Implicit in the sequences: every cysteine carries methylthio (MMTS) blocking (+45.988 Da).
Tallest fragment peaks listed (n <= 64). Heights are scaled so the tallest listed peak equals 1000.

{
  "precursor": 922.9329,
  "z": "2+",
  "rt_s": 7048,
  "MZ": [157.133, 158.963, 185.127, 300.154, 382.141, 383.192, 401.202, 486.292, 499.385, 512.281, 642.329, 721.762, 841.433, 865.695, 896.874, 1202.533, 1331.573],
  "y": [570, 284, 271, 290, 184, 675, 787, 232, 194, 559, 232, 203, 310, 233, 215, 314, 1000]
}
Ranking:
1. ALDTIEDDMSIEHDLK [0.90]
PTMs: none
Elemental formula: C77H125N19O31S
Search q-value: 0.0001
Protein's organism: Saccharomyces cerevisiae
Order taken from the database: A1-L2, D7-M9, S10-E12, H13-K16
Explained peaks:
157.133	a2
185.127	b2
300.154	b3
383.192	b4-18
401.202	b4
512.281	y4
841.433	y7
1202.533	y10
1331.573	y11

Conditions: The biological source of the sample is Saccharomyces cerevisiae. Experimental condition: material: whole cell lysate, affinity pulldown eluate; medium: YPD; time: mid-exponential phase. The digestion used trypsin. Instrument for these spectra: Q Exactive.